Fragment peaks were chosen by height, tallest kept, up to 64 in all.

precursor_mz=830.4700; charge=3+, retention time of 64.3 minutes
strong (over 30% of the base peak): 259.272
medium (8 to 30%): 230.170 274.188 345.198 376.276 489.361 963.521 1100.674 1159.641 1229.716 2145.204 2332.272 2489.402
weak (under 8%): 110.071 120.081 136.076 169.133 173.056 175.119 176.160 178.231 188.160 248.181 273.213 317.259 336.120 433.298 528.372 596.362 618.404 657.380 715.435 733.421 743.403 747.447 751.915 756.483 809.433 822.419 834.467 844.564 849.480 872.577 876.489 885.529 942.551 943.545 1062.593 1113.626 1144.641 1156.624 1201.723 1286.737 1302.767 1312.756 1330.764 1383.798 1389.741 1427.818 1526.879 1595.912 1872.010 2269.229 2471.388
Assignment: (tmt)-N(deam)GIK(tmt)LDETPVSEEELK(tmt), probability 99%
Modified residues: a TMT 6/10/11-plex tag on the N-terminus, deamidation on N1, a TMT 6/10/11-plex tag on K4 and a TMT 6/10/11-plex tag on K16
Chemical formula: C101[13C]12H188N21[15N]3O37
Calculated mass: 2488.3881 Da
Precursor mass error: +0.0 ppm
Intensity explained: 46%
Backbone bonds with an ion: 12 of 15
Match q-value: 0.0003
Source protein: D-alanine aminotransferase (dat, O07597)
Protein's organism: Bacillus subtilis
Precursor neutral mass: 2488.388 Da
Fragment matches: 230.170 cleaved tag | 1100.674 b6 | 345.198 b1 | 376.276 y1 | 2489.402 precursor | 1229.716 b7 | 963.521 y6 | 2145.204 y15 | 489.361 y2 | 1159.641 y8 | 1302.767 a8 | 1330.764 b8 | 747.447 y4 | 618.404 y3 | 1312.756 b8-18 | 876.489 y5 | 1201.723 a7 | 1062.593 y7 | 809.433 y12^2 | 528.372 GIK(tmt) internal | 1872.010 b13 | 1427.818 b9 | 1389.741 y10 | 1595.912 b11-18 | 1526.879 b10

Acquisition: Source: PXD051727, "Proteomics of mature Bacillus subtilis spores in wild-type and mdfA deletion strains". Origin (species): Bacillus subtilis PY79. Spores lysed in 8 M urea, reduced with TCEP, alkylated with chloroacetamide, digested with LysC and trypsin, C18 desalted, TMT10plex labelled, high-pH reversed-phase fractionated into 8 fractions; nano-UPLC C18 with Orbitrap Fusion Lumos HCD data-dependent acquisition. Sample conditions: strain: PY79; material: mature spores; extract: high pH reversed-phase peptide fraction; fraction: 2. Digestion: trypsin.